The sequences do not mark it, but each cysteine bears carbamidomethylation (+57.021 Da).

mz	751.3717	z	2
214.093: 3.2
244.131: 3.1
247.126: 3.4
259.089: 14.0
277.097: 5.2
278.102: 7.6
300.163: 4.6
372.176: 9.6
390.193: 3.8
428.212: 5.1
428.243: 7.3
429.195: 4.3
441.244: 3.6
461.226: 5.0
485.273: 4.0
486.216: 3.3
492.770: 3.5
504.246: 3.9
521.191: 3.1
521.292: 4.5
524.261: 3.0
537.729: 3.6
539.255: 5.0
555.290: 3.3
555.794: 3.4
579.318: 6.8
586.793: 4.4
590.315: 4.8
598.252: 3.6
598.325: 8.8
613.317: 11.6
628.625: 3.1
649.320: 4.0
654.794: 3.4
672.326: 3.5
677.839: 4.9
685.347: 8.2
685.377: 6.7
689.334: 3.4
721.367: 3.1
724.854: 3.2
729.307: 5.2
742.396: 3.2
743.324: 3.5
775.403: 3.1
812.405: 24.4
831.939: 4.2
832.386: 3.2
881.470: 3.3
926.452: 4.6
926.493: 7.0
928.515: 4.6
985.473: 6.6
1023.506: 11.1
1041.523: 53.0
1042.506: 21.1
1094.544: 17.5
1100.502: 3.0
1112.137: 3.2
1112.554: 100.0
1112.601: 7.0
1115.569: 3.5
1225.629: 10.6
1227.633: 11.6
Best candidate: KALDQEQLDALEE, 99%
PTMs: none
Formula: C63H104N16O26
Mass error: -1.3 ppm
Bonds covered: 8 of 12
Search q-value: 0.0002
Protein: Signal recognition particle receptor FtsY (ftsY, A0A0H3CEE0)
Residues: 37-49
Taxon: Caulobacter vibrioides
Measured neutral mass: 1500.729 Da
Specificity: one end was not made by the enzyme
Residues whose order the peaks leave open: K1-D4, Q5-E6
Annotation: {"390.193": "y3", "461.226": "y4", "689.334": "y6", "428.243": "b4", "685.347": "b6", "926.493": "b8", "1041.523": "b9", "1112.554": "b10", "1225.629": "b11", "613.317": "b11++", "677.839": "b12++", "259.089": "y2-H2O", "372.176": "y3-H2O", "1023.506": "b9-H2O", "1094.544": "b10-H2O", "428.212": "internal ALDQ", "429.195": "internal DALE", "486.216": "internal LDQE"}

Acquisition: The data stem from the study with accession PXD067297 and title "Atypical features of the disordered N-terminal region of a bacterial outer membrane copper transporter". Biological source: Caulobacter vibrioides NA1000. Sample conditions: strain: NA1000; medium: PYE. Cleaved with trypsin. Recorded on timsTOF Pro.